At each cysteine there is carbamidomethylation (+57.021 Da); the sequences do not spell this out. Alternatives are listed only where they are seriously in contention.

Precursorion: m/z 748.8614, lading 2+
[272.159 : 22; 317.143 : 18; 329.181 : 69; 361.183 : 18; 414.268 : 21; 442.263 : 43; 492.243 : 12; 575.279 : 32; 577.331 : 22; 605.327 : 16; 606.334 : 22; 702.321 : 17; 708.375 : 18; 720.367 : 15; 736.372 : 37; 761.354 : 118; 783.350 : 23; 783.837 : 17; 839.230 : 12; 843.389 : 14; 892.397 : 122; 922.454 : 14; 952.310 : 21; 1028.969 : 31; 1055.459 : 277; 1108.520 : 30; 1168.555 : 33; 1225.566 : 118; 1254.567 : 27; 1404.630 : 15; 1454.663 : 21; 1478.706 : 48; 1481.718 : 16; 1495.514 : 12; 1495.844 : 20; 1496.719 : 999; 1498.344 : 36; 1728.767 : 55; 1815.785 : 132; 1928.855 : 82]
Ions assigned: 361.183 (y3), 575.279 (y5), 761.354 (y6), 892.397 (y7), 1055.459 (y8), 1168.555 (y9), 1225.566 (y10), 272.159 (b2), 329.181 (b3), 442.263 (b4), 605.327 (b5), 736.372 (b6), 922.454 (b7), 414.268 (a4), 577.331 (a5), 708.375 (a6), 1496.719 (prec)
Best match: GK(+86.04)GIYMWDVEGR
ID confidence: highly likely, 90%
PTMs: hydroxyisobutyrylation on K2
Elemental formula: C67H101N17O20S
Precursor mass error: -3.1 ppm
Explained intensity: 74%
Backbone bonds with an ion: 7 of 11
Species: Mus musculus
Measured neutral mass: 1495.708 Da
Order not shown by the fragments: G1-K2, D8-V9, E10-R12

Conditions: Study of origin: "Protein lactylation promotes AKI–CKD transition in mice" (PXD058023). Sample from Mus musculus. The sample: material: kidney. Digestion protease: trypsin. Instrument | timsTOF Pro. Where isotope peaks gave a fragment's charge, it was converted to its singly charged m/z.